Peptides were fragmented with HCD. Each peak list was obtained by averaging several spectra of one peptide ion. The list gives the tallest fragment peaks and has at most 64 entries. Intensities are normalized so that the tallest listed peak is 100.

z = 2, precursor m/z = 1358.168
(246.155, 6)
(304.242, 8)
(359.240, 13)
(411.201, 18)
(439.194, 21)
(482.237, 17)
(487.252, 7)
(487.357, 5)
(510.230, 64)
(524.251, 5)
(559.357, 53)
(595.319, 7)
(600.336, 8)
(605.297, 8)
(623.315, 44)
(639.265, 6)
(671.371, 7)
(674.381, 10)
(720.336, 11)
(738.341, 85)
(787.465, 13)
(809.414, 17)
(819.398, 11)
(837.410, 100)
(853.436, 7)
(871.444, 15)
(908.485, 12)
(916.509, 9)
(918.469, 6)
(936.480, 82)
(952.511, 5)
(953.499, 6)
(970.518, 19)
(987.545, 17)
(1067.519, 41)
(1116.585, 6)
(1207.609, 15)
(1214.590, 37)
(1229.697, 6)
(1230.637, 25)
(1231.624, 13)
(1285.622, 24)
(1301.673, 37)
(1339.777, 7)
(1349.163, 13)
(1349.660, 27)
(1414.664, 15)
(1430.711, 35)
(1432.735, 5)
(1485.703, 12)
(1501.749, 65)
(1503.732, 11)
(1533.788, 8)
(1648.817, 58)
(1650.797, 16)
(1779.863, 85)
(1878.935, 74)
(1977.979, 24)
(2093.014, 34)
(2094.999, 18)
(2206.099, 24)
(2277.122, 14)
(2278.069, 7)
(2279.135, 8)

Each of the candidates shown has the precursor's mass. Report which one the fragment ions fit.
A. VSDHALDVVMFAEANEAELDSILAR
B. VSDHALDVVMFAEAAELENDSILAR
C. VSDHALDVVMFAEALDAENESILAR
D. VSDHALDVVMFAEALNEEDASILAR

Which one? A, VSDHALDVVMFAEANEAELDSILAR.

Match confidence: near certain, 99%
Ions assigned:
* 246.16 = y2
* 359.24 = y3
* 411.20 = a4
* 439.19 = b4
* 482.24 = a5
* 510.23 = b5
* 559.36 = y5
* 595.32 = a6
* 605.30 = b6-H2O
* 623.32 = b6
* 674.38 = y6
* 720.34 = b7-H2O
* 738.34 = b7
* 787.47 = y7
* 809.41 = a8
* 819.40 = b8-H2O
* 837.41 = b8
* 908.49 = a9
* 916.51 = y8
* 918.47 = b9-H2O
* 936.48 = b9
* 970.52 = y9-NH3
* 987.55 = y9
* 1067.52 = b10
* 1116.59 = y10
* 1207.61 = y22 2+
* 1214.59 = b11
* 1230.64 = y11
* 1231.62 = y11 13C
* 1285.62 = b12
* 1301.67 = y12
* 1349.16 = prec-H2O 2+
* 1349.66 = prec-NH3 2+
* 1414.66 = b13
* 1430.71 = y13
* 1485.70 = b14
* 1501.75 = y14
* 1648.82 = y15
* 1779.86 = y16
* 1878.94 = y17
* 1977.98 = y18
* 2093.01 = y19
* 2206.10 = y20
* 2277.12 = y21